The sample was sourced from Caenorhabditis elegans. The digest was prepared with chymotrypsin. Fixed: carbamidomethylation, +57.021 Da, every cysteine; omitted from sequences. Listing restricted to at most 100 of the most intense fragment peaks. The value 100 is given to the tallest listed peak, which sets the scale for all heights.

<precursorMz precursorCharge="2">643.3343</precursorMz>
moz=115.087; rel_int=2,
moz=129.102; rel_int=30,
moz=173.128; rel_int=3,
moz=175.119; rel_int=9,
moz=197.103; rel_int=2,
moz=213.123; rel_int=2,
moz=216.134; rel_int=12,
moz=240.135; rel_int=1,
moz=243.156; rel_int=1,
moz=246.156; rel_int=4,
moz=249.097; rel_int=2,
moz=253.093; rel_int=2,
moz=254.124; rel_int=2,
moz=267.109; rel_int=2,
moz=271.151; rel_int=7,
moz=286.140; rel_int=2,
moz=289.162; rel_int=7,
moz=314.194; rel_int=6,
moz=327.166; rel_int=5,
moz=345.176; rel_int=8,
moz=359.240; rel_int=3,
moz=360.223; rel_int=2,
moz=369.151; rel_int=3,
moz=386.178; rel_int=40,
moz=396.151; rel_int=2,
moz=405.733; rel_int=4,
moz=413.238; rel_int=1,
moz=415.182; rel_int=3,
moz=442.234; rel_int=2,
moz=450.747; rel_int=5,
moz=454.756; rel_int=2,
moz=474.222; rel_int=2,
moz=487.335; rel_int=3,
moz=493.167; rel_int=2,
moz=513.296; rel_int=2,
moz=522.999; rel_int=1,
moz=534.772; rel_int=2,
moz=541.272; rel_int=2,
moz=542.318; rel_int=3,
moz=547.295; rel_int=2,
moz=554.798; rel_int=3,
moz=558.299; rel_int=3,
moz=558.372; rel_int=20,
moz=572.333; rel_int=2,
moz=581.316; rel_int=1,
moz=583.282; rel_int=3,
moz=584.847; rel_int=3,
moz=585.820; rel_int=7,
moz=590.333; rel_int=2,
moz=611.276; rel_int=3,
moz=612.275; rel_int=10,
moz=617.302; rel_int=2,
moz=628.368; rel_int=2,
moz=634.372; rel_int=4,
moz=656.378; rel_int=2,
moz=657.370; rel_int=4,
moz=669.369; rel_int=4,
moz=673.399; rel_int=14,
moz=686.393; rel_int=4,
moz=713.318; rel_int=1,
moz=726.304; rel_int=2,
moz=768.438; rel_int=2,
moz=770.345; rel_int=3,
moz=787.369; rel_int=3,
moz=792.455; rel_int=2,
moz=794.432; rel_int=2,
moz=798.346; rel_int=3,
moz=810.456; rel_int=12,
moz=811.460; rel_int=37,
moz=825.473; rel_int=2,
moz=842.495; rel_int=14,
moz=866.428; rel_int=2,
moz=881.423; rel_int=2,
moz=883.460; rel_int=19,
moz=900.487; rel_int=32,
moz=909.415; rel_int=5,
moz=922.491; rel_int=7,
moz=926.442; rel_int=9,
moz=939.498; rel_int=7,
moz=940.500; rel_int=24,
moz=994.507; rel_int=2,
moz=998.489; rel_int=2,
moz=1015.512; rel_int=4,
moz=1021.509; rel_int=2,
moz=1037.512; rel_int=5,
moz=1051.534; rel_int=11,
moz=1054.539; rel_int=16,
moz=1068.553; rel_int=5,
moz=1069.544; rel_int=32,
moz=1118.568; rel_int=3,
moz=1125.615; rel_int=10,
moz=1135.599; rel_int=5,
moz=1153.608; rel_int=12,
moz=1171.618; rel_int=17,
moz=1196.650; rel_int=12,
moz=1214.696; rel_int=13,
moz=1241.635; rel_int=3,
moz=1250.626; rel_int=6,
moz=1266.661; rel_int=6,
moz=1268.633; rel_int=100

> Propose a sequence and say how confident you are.
GGRDPETGRKVN - 99%

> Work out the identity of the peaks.
a3 243.156
b3-NH3 254.124
b3 271.151
y3 360.223
b4-NH3 369.151
b4 386.178
y8-NH3²⁺ 442.234
y8²⁺ 450.747
PETGR internal 541.272
b6 612.275
y6-H2O 656.378
y6-NH3 657.370
PETGRK internal 669.369
b7 713.318
b8 770.345
y8-NH3 883.460
y8 900.487
b9-NH3 909.415
b9 926.442
y9-NH3 998.489
y9 1015.512
b10-NH3 1037.512
b10 1054.539
a11 1125.615
b11-H2O 1135.599
b11 1153.608
y10 1171.618

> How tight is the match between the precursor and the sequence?
The deviation from the calculated m/z of 643.3340 is +0.5 ppm.

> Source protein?
Large ribosomal subunit protein uL2 C-terminal domain-containing protein (mrpl-2, O45110), residues 64 to 75.

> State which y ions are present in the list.
y3, y8, y9 and y10.